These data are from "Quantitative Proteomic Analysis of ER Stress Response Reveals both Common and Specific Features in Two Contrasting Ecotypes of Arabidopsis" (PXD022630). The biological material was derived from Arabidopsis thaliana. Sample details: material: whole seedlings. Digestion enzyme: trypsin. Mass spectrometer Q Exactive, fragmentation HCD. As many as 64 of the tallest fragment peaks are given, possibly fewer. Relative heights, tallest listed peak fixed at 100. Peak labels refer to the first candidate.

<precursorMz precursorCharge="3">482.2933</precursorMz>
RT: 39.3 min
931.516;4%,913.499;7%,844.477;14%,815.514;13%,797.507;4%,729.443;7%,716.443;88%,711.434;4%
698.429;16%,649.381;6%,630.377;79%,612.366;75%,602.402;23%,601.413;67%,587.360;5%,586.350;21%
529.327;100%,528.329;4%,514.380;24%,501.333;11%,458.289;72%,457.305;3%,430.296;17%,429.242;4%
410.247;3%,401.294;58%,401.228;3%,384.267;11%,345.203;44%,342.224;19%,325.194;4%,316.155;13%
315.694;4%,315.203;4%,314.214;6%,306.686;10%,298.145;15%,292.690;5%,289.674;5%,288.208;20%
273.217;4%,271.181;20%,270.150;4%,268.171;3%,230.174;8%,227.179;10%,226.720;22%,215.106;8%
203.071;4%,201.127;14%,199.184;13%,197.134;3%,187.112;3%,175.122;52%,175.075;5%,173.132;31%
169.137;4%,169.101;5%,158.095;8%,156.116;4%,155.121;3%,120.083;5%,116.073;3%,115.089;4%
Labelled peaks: {"y1-NH3": 158.095, "int(TV-CO)": 173.132, "int(DS-CO)": 175.075, "y1": 175.122, "int(VD-CO)": 187.112, "int(IL-CO)": 199.184, "int(TV)": 201.127, "int(DS)": 203.071, "int(VD)": 215.106, "int(IL)": 227.179, "whole tag": 230.174, "y2-NH3": 271.181, "y2": 288.208, "int(TVD-H2O)": 298.145, "int(SIL)": 314.214, "int(TVD)": 316.155, "b1": 345.203, "y3-NH3": 384.267, "y3": 401.294, "int(DSIL)": 429.242, "a2": 430.296, "b2": 458.289, "a3": 501.333, "y4": 514.380, "b3": 529.327, "y5": 601.413, "b4-H2O": 612.366, "b4": 630.377, "y6-H2O": 698.429, "b5-H2O": 711.434, "y6": 716.443, "b5": 729.443, "y7-H2O": 797.507, "y7": 815.514, "b6": 844.477, "b7-H2O": 913.499, "b7": 931.516}
Best candidate: [TMT6plex]-DLATVDSILLR
Match confidence: almost certain, 99%
Modified residues: a TMT 6/10/11-plex tag on the N-terminus | Molecular formula: C61[13C]4H114N15[15N]O20 | Monoisotopic mass: 1443.8500 Da | Mass error: +5.6 ppm | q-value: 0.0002 | Residues the ladder does not order: none